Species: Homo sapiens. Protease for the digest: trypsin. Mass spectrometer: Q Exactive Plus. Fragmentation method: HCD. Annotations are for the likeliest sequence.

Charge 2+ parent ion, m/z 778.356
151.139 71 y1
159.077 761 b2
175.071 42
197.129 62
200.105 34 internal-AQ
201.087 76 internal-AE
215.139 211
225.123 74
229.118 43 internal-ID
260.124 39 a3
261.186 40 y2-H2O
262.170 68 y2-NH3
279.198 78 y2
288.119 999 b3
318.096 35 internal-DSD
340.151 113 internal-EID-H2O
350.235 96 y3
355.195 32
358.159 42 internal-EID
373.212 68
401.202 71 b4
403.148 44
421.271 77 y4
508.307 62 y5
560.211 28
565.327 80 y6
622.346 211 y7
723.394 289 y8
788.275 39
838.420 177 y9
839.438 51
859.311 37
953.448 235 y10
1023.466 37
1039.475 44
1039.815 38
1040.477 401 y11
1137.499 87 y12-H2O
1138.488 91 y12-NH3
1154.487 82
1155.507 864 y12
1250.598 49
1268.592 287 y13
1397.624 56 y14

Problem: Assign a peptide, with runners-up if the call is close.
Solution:
1. SAEIDSDDTGGSAAQK[Label:2H(4)] (prob. 99%)